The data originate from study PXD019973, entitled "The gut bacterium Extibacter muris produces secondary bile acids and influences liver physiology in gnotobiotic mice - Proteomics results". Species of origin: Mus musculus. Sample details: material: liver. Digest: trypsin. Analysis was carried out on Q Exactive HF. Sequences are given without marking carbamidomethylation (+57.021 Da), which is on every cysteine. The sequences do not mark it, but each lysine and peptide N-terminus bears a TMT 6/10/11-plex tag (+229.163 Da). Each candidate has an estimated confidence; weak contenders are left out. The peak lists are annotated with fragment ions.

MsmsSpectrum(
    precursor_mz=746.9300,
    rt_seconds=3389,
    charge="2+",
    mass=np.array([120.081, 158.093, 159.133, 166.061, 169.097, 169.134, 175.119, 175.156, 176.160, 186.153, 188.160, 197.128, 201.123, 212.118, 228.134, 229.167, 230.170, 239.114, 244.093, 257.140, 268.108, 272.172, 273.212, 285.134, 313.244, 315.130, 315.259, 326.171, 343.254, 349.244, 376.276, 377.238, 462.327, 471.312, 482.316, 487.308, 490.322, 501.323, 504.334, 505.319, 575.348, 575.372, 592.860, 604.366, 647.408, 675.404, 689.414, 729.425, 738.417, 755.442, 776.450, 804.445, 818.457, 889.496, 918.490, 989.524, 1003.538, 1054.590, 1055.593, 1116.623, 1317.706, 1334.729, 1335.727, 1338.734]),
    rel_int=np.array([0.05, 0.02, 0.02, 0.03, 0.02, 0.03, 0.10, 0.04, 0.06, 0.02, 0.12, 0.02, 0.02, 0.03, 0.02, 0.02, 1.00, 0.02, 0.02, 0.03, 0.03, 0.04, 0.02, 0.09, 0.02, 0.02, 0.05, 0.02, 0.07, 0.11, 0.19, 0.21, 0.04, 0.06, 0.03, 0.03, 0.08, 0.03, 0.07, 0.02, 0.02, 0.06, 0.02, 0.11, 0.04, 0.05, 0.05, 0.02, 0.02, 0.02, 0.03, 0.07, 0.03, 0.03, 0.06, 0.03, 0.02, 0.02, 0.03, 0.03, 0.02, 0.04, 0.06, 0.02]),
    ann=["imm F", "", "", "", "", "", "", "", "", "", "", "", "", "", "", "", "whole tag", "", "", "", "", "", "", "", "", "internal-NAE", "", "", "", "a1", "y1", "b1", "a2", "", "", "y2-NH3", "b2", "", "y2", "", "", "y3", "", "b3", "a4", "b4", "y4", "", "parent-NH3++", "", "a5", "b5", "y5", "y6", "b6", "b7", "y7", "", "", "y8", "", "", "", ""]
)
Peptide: FLNAENAQK
Posterior probability: 99%
Modifications: only the fixed ones; Chemical formula: C61[13C]8H111N15[15N]2O19; Matched intensity: 64%; Cleavages seen: 8 of 8; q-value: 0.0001; Measured neutral mass: 1491.845 Da; Order not fixed by the main ion series: none